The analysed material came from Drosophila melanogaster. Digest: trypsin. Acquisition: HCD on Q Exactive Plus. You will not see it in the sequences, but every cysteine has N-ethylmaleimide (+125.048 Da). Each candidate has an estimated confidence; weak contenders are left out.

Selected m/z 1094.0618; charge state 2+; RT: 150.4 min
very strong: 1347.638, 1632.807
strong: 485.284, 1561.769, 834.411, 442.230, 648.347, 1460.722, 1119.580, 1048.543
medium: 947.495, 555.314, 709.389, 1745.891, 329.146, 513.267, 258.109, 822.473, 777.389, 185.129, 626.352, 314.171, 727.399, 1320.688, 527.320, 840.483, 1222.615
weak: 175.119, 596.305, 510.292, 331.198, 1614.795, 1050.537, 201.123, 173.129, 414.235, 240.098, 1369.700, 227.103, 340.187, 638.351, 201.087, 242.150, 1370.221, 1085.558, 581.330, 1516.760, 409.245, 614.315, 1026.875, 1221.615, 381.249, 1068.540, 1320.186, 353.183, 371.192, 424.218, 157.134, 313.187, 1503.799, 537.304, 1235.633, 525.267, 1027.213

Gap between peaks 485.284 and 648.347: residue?
The spacing of 163.063 matches tyrosine (Y), whose residue mass is 163.063.

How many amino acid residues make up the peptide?
The peptide is 19 residues long.

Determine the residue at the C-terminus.
Arginine, symbol R.

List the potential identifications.
1) IAEQIATLCATLGEYPNVR, probability 0.99

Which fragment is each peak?
y1 at 175.12; y4 at 485.28; y5 at 648.35; y6 at 777.39; y7 at 834.41; y8 at 947.50; y9 at 1048.54; y10 at 1119.58; y11 at 1347.64; y12 at 1460.72; y13 at 1561.77; y14 at 1632.81; y15 at 1745.89; b2 at 185.13; b3 at 314.17; b4 at 442.23; b5 at 555.31; b6 at 626.35; b7 at 727.40; b8 at 840.48; b9 at 1068.54; y14-H2O at 1614.80; b4-H2O at 424.22; b5-H2O at 537.30; b7-H2O at 709.39; b8-H2O at 822.47; b9-H2O at 1050.54; b11-H2O at 1222.62; a2 at 157.13; a4 at 414.24; a5 at 527.32; internal-AE at 201.09; internal-EQ-H2O at 240.10; internal-QI at 242.15; internal-EQ at 258.11; internal-QIA at 313.19; internal-AEQ at 329.15; internal-EQI-H2O at 353.18; internal-EQI at 371.19

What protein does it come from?
Protein ROP (Rop, Q07327), residues 183 to 201.

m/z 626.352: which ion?
The ion b6 gives the peak at m/z 626.352; it corresponds to the first 6 residues (IAEQIA), charge 1+.

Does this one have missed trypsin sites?
Missed cleavages: none.

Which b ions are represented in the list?
b2, b3, b4, b5, b6, b7, b8 and b9.